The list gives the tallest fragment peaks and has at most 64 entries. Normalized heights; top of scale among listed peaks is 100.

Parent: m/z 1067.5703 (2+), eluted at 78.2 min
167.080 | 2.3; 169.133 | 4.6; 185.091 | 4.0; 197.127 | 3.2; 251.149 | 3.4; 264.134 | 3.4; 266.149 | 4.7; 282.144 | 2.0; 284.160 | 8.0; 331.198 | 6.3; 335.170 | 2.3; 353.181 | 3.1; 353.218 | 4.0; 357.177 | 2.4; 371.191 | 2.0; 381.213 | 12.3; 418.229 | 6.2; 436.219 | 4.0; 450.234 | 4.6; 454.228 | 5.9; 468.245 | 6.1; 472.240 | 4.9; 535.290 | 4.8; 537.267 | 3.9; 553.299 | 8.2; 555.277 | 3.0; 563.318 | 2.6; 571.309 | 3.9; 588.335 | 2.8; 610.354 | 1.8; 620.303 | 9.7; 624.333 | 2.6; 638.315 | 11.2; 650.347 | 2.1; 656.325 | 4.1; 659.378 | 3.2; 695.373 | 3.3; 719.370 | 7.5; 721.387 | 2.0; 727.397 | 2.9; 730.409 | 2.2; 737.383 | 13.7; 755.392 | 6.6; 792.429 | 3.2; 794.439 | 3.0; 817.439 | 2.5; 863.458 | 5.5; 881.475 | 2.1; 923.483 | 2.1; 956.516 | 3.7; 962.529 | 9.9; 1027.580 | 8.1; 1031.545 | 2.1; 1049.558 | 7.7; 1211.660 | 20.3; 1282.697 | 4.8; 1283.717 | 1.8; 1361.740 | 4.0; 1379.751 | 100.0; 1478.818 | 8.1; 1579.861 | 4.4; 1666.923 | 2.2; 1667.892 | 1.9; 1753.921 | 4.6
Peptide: PSPVSSTVPAPSPLSAAAVSPSK (prob. 99%)
Modifications: none | Formula: C94H156N24O32 | Precursor error: -2.7 ppm | Matched intensity: 76% | Bonds covered: 16 of 22 | Protein: Reticulon-4 (RTN4, Q9NQC3) | Position in protein: 110-132 | Measured neutral mass: 2133.126 Da | Peptide ends: one end was not made by the enzyme | Order taken from the database: P1-S2, P11-S12, P13-L14, A18-V19, P21-K23
Peak annotations:
167.080 → b2-H2O
169.133 → int PV-CO
185.091 → b2
197.127 → int PV
264.134 → b3-H2O
266.149 → int PAP
282.144 → b3
284.160 → int SPV
331.198 → y3
353.181 → int PAPS
353.218 → a4
371.191 → int SPVS
381.213 → b4
418.229 → y4
450.234 → b5-H2O
468.245 → b5
472.240 → int PVSST
537.267 → b6-H2O
553.299 → int PSPLSA
555.277 → b6
563.318 → int PAPSPL
571.309 → y6-NH3
588.335 → y6
638.315 → b7-H2O
656.325 → b7
659.378 → y7
727.397 → a8
730.409 → y8
737.383 → b8-H2O
755.392 → b8
817.439 → y9
923.483 → b10
1027.580 → y11
1211.660 → y13
1282.697 → y14
1361.740 → y15-H2O
1379.751 → y15
1478.818 → y16
1579.861 → y17
1753.921 → y19

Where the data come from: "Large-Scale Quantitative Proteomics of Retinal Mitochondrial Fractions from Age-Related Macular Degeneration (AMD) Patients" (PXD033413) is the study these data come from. The origin of the sample is Homo sapiens. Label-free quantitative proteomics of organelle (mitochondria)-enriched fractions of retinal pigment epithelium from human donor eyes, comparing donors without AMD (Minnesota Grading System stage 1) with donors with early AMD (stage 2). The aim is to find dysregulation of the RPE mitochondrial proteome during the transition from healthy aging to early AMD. Digestion of the proteins employed trypsin. Acquired on Orbitrap Fusion Lumos.